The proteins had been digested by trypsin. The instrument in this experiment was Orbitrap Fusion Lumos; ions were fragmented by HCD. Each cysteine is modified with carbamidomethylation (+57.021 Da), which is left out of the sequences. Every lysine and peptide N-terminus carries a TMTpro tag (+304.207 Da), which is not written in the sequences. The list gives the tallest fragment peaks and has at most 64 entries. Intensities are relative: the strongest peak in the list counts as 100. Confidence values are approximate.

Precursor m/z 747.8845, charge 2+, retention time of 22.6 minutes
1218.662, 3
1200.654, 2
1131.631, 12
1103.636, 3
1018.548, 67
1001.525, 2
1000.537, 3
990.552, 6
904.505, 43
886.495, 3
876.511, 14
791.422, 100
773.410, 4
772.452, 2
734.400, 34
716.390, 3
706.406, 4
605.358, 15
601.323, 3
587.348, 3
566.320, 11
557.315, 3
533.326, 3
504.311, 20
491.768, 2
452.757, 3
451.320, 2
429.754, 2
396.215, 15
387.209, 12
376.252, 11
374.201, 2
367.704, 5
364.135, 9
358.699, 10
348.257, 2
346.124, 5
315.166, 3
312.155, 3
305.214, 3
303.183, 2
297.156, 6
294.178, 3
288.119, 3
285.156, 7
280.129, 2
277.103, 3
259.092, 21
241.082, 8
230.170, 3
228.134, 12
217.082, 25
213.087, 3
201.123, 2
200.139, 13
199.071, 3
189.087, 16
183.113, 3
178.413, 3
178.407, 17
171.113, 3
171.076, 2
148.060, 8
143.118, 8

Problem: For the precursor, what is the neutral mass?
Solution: Neutral mass: 1493.754 Da; formula: (m/z − 1.00728) × 2.

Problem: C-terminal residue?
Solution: E, glutamate.

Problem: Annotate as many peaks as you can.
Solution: y1 at 148.060 | y2 at 277.103 | y3 at 364.135 | b1 at 376.252 | b2 at 504.311 | b3 at 605.358 | b4 at 734.400 | b5 at 791.422 | b6 at 904.505 | b7 at 1018.548 | b8 at 1131.631 | b9 at 1218.662 | y2-H2O at 259.092 | y3-H2O at 346.124 | b3-H2O at 587.348 | b4-H2O at 716.390 | b5-H2O at 773.410 | b6-H2O at 886.495 | b7-H2O at 1000.537 | b7-NH3 at 1001.525 | b9-H2O at 1200.654 | a1 at 348.257 | a4 at 706.406 | a6 at 876.511 | a7 at 990.552 | a8 at 1103.636 | internal GI-CO at 143.118 | internal GI at 171.113 | internal IS-H2O at 183.113 | internal SE-CO at 189.087 | internal SE-H2O at 199.071 | internal IN-CO at 200.139 | internal IS at 201.123 | internal SE at 217.082 | internal IN at 228.134 | internal GIN at 285.156 | internal TEG at 288.119 | internal NIS-H2O at 297.156 | internal NIS at 315.166 | cleaved tag at 305.214

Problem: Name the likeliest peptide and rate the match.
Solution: AQTEGINISEE
Conf.: 0.99